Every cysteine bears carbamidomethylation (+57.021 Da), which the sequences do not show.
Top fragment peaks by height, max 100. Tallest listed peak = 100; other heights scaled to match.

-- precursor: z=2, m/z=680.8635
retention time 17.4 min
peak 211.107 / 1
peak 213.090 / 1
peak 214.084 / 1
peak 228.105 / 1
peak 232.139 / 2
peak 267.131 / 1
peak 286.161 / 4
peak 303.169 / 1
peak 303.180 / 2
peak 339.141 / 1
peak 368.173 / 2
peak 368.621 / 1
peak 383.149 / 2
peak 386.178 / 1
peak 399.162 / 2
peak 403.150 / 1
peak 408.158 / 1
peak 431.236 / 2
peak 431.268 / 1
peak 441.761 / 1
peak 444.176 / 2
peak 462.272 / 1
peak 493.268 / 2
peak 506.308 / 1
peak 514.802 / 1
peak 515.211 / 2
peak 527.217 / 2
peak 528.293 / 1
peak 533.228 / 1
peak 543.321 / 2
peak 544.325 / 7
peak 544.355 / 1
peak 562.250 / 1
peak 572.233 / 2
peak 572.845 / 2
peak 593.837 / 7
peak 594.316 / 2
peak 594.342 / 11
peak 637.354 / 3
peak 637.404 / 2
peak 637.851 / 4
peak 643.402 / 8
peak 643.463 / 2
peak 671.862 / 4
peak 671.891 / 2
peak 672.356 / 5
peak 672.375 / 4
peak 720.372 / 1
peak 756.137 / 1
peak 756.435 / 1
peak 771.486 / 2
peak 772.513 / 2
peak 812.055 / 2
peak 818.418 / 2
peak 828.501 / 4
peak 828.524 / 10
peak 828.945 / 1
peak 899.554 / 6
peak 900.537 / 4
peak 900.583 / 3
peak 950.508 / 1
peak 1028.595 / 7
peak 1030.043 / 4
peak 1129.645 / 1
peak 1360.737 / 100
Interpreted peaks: 232.139 [y2 +GR] | 303.180 [y3 +A] | 431.236 [y4 +Q] | 544.325 [y5 +L] | 643.402 [y6 +V] | 771.486 [y7 +K] | 828.524 [y8 +G] | 899.554 [y9 +A] | 1028.595 [y10 +E] | 514.802 [y10 2+] | 1129.645 [y11 +T] | 593.837 [y12 2+ +G] | 637.354 [y13 2+ +S] | 533.228 [b6] | 441.761 [y9-NH3 2+] | 214.084 [b3-H2O] | 444.176 [b5-H2O] | 515.211 [b6-H2O] | 572.233 [b7-H2O] | 671.862 [prec-H2O 2+] | 672.356 [prec-NH3 2+] | 1360.737 [prec]
Putative peptide: SSGTEAGKVLQAGR [secure]
PTMs: none; Theoretical neutral mass: 1359.7106 Da; Matched intensity: 67%; Neutral mass: 1359.712 Da; Order taken from the database: G13-R14

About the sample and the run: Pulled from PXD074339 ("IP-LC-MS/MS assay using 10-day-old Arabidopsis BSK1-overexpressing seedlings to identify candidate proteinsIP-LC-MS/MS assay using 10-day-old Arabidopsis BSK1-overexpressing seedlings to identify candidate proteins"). Organism(s): Arabidopsis thaliana. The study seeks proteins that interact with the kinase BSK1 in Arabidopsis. Sample details: material: seedlings; time: 10 days; extract: anti-GFP immunoprecipitation. Proteins were cut into peptides with trypsin. The measurements used timsTOF Pro as the mass spectrometer and CID for fragmentation.